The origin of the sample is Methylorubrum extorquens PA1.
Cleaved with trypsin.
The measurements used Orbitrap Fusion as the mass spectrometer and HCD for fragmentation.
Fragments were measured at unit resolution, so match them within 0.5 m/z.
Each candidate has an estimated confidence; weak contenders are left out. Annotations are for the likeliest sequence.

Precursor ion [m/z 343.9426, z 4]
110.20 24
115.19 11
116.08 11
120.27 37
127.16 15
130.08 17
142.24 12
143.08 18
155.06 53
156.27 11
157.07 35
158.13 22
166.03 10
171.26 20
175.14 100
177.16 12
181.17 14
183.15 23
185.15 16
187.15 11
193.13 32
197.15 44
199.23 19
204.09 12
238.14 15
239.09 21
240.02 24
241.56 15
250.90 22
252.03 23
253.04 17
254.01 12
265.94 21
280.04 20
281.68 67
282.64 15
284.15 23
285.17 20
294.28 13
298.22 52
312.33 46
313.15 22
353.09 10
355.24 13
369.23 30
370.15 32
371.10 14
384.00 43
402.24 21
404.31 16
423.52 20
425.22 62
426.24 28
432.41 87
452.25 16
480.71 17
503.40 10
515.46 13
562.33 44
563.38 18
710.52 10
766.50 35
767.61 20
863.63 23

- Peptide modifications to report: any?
  Negative.

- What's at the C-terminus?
  It is arginine (R).

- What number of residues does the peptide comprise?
  Residue count: 12.

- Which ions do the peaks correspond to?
  y1: 175.14
y2: 312.33
y3: 425.22
y4: 562.33
y4++: 281.68
y6: 766.50
y6++: 384.00
y7: 863.63
y7++: 432.41
y8++: 480.71
y2-H2O: 294.28
b2-H2O: 197.15
b3-H2O: 298.22
a2: 187.15
y1-H2O or y2++: 157.07
immonium H: 110.20
immonium F: 120.27
y4 13C: 563.38
y6 13C: 767.61

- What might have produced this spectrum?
  #1 ITTPPPGFHLHR | firm

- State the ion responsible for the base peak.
  The ion observed at m/z 175.14 is y1. It represents the last residue (R), charge 1+.

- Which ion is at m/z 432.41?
  m/z 432.41 = y7++; the last 7 residues (PGFHLHR), charge 2+.

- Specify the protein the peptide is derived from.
  2-oxoglutarate dehydrogenase E1 component (sucA, Q8KTE5), residues 613 to 624 (not unique: other genes encoding it, 2).